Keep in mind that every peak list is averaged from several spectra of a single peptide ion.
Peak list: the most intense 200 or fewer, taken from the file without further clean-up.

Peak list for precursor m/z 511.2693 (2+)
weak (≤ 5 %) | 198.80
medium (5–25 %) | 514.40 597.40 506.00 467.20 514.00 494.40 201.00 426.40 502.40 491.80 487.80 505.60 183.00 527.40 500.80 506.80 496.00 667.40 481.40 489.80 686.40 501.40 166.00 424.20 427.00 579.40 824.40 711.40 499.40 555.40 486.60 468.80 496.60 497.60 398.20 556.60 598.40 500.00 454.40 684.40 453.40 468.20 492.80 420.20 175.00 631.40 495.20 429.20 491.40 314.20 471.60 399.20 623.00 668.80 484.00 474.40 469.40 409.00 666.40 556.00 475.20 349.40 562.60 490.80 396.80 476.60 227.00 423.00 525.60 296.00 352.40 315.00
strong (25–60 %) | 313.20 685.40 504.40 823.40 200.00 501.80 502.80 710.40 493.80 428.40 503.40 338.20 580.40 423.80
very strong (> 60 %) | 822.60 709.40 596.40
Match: AQLLEEYR
Assignment confidence: near certain
PTMs: none; Chemical formula: C45H72N12O15; Monoisotopic mass: 1020.5240 Da; Matched intensity: 38%; Bonds covered: 6 of 7; Order taken from the database: A1-Q2
Marked peaks: y1 (175.00); b2-NH3 (183.00); b2 (200.00); b3-NH3 (296.00); b3 (313.20); y2 (338.20); b4 (426.40); y3 (467.20); prec-H2O 2+ (502.40); b5 (555.40); y4 (596.40); y4 M+1 (597.40); b6-H2O (666.40); b6-NH3 (667.40); b6 (684.40); y5 (709.40); y5 M+1 (710.40); y6 (822.60); y6 M+1 (823.40)

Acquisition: Sample from Danio rerio. Fragmented by CID. Fragment masses are of low resolution, good to about 0.5 m/z.